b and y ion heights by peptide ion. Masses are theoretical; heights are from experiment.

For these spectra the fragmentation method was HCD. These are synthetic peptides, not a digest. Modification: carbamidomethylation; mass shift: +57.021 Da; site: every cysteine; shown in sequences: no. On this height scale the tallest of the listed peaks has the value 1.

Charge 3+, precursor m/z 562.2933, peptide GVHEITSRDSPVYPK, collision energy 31
147.113[0.224] y1
157.097[0.070] b2
212.103[0.066] b4²⁺
244.166[1.000] y2
294.156[0.263] b3
319.169[0.092] b6²⁺
407.229[0.137] y3
423.199[0.177] b4
498.249[0.076] b9²⁺
524.775[0.041] y9²⁺
536.283[0.057] b5
541.765[0.244] b10²⁺
575.299[0.101] y10²⁺
590.291[0.204] b11²⁺
631.841[0.253] y11²⁺
637.330[0.030] b6
639.826[0.623] b12²⁺
690.382[0.033] y6
696.362[0.574] y12²⁺
721.357[0.227] b13²⁺
764.891[0.337] y13²⁺
1082.522[0.068] b10
1149.590[0.044] y10
1278.644[0.084] b12

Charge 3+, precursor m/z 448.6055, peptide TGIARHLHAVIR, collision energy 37
159.076[0.136] b2
175.119[0.801] y1
272.160[0.049] b3
288.203[0.127] y2
298.187[0.415] y5²⁺
318.682[0.061] b6²⁺
343.198[0.024] b4
387.271[0.279] y3
423.259[0.117] y7²⁺
443.754[0.099] b8²⁺
458.309[1.000] y4
499.299[0.312] b5
501.309[0.044] y8²⁺
528.807[0.063] b10²⁺
536.828[0.311] y9²⁺
585.349[0.032] b11²⁺
593.370[0.198] y10²⁺
595.367[0.464] y5
621.881[0.540] y11²⁺
636.358[0.307] b6
708.452[0.167] y6
749.442[0.207] b7
845.510[0.145] y7

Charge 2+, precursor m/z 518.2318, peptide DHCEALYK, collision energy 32
147.113[0.525] y1
253.093[1.000] b2
271.587[0.008] b4²⁺
307.105[0.024] b5²⁺
310.176[0.498] y2
363.647[0.003] b6²⁺
392.189[0.004] y6²⁺
413.124[0.163] b3
423.260[0.090] y3
460.718[0.499] y7²⁺
494.297[0.120] y4
542.166[0.190] b4
613.203[0.654] b5
623.340[0.123] y5
726.288[0.426] b6
783.371[0.575] y6
889.351[0.066] b7
920.429[0.003] y7

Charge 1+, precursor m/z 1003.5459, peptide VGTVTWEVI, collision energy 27
258.145[0.159] b3
458.261[0.294] b5
546.292[0.306] y4
644.340[0.356] b6
773.383[1.000] b7
872.451[0.510] b8

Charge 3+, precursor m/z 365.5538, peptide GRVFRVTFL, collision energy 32
132.102[0.820] y1
214.130[0.151] b2
279.170[0.071] y2
308.688[1.000] b5²⁺
313.198[0.107] b3
358.222[0.202] b6²⁺
408.746[0.727] b7²⁺
460.267[0.331] b4
482.280[0.097] b8²⁺
816.484[0.123] b7

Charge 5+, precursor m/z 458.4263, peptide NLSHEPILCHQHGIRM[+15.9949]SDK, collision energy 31
147.113[0.389] y1
228.134[0.093] b2
262.140[0.042] y2
349.172[0.045] y3
408.868[0.216] y10³⁺
411.711[0.220] y7²⁺
452.225[0.048] b4
462.212[0.770] y11³⁺
480.240[0.360] y8²⁺
499.906[1.000] y12³⁺
537.601[0.169] y13³⁺
544.269[0.288] y9²⁺
569.952[0.263] y14³⁺
612.799[0.754] y10²⁺
652.308[0.164] y5
658.653[0.038] y16³⁺
692.814[0.558] y11²⁺
749.356[0.564] y12²⁺
805.898[0.172] y13²⁺
822.414[0.232] y7
854.424[0.099] y14²⁺
959.473[0.115] y8

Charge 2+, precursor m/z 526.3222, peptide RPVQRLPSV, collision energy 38
118.086[0.089] y1
205.118[0.100] y2
241.148[0.029] b4²⁺
254.161[0.089] b2
302.171[0.499] y3
319.198[0.516] b5²⁺
353.230[0.200] b3
375.740[0.079] b6²⁺
415.255[0.060] y4
424.267[0.042] b7²⁺
448.272[0.131] y8²⁺
467.783[0.247] b8²⁺
481.288[0.266] b4
571.356[0.036] y5
699.415[0.207] y6
798.483[0.178] y7
895.536[1.000] y8

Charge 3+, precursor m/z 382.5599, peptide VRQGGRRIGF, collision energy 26
166.086[0.517] y1
192.621[0.022] b3²⁺
223.108[0.361] y2
256.177[0.101] b2
327.693[0.114] b6²⁺
336.192[0.037] y3
353.211[0.078] y6²⁺
381.722[0.191] y7²⁺
384.235[0.051] b3
405.744[0.151] b7²⁺
445.751[1.000] y8²⁺
492.293[0.131] y4
498.278[0.048] b5
523.802[0.042] y9²⁺

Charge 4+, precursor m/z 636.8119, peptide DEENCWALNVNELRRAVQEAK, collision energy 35
147.113[0.441] y1
218.150[0.365] y2
245.077[0.877] b2
374.119[0.121] b3
438.581[0.014] y11³⁺
488.162[0.046] b4
509.618[0.090] y13³⁺
535.825[0.049] y9²⁺
547.313[0.276] y14³⁺
570.992[0.562] y15³⁺
574.320[0.025] y5
633.018[0.268] y16³⁺
648.193[0.045] b5
657.368[0.089] y11²⁺
686.362[0.207] y17³⁺
706.902[0.110] y12²⁺
724.376[0.094] y18³⁺
763.924[0.399] y13²⁺
767.390[0.073] y19³⁺
820.466[0.543] y14²⁺
855.984[1.000] y15²⁺
949.024[0.415] y16²⁺
1029.039[0.114] y17²⁺